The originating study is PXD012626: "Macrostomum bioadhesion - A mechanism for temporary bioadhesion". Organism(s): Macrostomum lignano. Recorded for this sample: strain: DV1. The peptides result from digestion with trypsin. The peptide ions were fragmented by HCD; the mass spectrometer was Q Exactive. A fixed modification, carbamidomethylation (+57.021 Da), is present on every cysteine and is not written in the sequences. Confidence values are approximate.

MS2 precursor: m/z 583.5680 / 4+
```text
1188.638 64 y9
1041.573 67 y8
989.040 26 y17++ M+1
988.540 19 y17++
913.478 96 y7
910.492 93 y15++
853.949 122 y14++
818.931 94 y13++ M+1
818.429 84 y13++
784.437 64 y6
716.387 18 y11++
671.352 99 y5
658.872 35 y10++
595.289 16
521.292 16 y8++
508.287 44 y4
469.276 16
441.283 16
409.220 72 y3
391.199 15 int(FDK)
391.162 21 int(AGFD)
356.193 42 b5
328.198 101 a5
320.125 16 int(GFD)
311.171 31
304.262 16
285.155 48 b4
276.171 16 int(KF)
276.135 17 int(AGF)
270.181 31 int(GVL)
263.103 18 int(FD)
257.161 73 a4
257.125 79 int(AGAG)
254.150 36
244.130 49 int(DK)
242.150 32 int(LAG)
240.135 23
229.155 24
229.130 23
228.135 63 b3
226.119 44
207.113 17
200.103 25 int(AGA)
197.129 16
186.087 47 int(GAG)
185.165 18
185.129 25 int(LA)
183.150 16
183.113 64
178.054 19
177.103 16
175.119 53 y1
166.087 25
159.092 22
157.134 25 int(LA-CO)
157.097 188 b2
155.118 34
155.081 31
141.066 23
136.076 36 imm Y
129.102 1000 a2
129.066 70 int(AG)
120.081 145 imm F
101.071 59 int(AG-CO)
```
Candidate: GVAGAGVLAGFDKFKEIYVSFR
Confidence in the match: secure
Modifications: none
Calculated monoisotopic mass: 2330.2423 Da
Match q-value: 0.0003
Source protein: ADP/ATP translocase (BOX15_Mlig015634g1, A0A267FYQ0)
Position in protein: 284-305
Organism: Macrostomum lignano
Observed mass: 2330.243 Da